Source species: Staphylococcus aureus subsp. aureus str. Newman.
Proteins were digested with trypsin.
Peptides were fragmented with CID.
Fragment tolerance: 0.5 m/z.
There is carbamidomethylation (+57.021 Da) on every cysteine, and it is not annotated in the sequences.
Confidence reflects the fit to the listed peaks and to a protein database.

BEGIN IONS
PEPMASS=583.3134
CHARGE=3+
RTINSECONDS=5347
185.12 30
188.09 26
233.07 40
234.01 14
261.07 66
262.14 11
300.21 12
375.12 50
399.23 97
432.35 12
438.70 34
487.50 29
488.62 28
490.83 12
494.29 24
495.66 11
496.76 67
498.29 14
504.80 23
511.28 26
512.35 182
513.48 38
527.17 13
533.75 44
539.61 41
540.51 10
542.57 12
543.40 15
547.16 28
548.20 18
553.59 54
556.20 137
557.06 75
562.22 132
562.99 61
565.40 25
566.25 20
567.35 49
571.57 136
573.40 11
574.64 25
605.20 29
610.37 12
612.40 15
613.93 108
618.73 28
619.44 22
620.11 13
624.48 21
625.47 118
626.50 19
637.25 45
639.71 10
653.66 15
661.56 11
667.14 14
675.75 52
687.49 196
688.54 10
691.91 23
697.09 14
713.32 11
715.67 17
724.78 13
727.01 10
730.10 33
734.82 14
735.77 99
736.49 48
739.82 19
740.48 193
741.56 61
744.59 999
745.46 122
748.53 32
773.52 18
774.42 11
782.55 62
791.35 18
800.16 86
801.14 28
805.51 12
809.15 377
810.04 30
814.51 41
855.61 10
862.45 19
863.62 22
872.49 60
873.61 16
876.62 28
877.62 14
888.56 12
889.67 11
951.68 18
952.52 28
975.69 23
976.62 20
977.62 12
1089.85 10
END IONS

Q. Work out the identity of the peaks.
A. [(185.12, "y1 +R[+10.0083]"), (399.23, "y3 +VD"), (512.35, "y4 +I"), (625.47, "y5 +I"), (740.48, "y6 +D"), (876.62, "y7 +K[+8.0142]"), (975.69, "y8 +V"), (556.20, "y9²⁺ +K[+8.0142]"), (613.93, "y10²⁺ +D"), (687.49, "y11²⁺ +F"), (744.59, "y12²⁺ +N"), (809.15, "y13²⁺ +E"), (261.07, "b2 +ME"), (375.12, "b3 +N"), (637.25, "b5 +FD"), (872.49, "b7 +K[+8.0142]V"), (504.80, "b8²⁺ +K[+8.0142]"), (562.22, "b9²⁺ +D"), (782.55, "b13²⁺"), (800.16, "y13-H2O²⁺"), (233.07, "a2"), (735.77, "y12-H2O²⁺ or y12-NH3²⁺"), (513.48, "y4 isotope"), (626.50, "y5 isotope"), (741.56, "y6 isotope"), (873.61, "b7 isotope"), (877.62, "y7 isotope")]

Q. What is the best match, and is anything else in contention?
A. MENFDK[+8.0142]VK[+8.0142]DIIVDR[+10.0083] (very strong)

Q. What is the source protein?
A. Acyl carrier protein (acpP, A6QGD2), residues 1 to 14.